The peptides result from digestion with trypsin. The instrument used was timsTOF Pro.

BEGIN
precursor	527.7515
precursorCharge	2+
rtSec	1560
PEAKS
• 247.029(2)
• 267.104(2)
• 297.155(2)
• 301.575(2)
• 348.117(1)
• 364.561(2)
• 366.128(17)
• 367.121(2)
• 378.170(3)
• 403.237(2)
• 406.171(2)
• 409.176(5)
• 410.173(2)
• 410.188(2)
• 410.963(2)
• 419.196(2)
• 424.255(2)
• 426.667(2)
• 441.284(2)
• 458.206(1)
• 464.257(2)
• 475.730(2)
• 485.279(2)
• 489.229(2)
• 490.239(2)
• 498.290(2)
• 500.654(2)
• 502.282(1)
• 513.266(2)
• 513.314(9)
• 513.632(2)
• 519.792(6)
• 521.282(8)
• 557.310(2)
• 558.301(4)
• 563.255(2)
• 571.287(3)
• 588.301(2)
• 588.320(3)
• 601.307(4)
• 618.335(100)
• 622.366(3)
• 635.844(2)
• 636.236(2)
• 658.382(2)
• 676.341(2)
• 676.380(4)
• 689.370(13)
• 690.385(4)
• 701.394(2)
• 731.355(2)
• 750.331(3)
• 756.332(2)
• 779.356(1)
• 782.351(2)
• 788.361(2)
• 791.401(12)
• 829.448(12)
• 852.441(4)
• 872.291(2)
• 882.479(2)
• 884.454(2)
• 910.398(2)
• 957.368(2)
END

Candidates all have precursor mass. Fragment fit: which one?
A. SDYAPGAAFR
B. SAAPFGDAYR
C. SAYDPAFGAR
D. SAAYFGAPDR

Answer: A (SDYAPGAAFR). b and y ions with a match: 6 for A, 0 for B, 2 for C and 0 for D.

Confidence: 99%
Fragment annotation: 297.155 internal APGA; 348.117 b3-H2O; 366.128 b3; 464.257 y4; 521.282 y5; 601.307 y6-NH3; 618.335 y6; 689.370 y7; 852.441 y8